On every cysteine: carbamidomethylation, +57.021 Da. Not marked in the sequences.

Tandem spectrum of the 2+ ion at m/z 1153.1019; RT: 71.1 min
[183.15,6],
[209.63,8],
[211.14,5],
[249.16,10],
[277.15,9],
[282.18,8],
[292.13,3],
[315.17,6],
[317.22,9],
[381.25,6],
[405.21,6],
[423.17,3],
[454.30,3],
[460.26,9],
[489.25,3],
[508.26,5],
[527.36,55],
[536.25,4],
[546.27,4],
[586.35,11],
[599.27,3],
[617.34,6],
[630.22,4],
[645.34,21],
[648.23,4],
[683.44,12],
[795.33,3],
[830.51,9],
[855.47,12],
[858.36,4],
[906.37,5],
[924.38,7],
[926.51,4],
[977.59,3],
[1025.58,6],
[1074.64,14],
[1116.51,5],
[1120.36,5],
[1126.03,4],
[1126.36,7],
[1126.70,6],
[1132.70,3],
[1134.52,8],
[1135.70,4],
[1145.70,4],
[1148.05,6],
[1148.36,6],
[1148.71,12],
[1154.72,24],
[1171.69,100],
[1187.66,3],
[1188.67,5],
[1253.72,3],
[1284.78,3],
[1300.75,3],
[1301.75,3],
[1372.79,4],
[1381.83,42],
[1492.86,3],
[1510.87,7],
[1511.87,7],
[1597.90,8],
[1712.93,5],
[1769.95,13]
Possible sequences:
1) YLAGMGN(deam)SEPLPPFFGVPIAVK (prob. 99%)
Formula: C110H165N23O29S
Mass error: +1.2 ppm
Intensity explained: 70%
Cleavages seen: 15 of 21
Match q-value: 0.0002
Protein match: Putative amidase (sll0828, Q55424)
Residues: 100-121
Organism: Synechocystis sp.
Peak identities: 183.15 internal-PL-CO, 211.14 internal-PL, 249.16 a2, 277.15 b2, 282.18 internal-PIA, 317.22 y3, 381.25 internal-VPIA, 405.21 b4, 489.25 internal-PPFF, 508.26 a5, 527.36 y5, 536.25 b5, 546.27 internal-PPFFG, 586.35 y11++, 645.34 internal-PPFFGV, 683.44 y7, 795.33 b8, 830.51 y8, 906.37 b9-H2O, 924.38 b9, 977.59 y9, 1074.64 y10, 1116.51 b11-H2O, 1134.52 b11, 1171.69 y11, 1284.78 y12, 1381.83 y13, 1492.86 y14-H2O, 1510.87 y14, 1511.87 y14 isotope, 1597.90 y15, 1712.93 y16, 1769.95 y17

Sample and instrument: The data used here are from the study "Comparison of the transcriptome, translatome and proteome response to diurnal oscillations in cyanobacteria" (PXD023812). Sample species: Synechocystis sp. PCC 6803 substr. GT-I. Conditions of this sample: strain: PCC 6803 substrain GT-I; material: cells; medium: BG-11; setting: turbidostat photobioreactor, artificial day-night light regime, 7% CO2. Peptides were generated by digestion with trypsin. The instrument in this experiment was Q Exactive HF; ions were fragmented by HCD.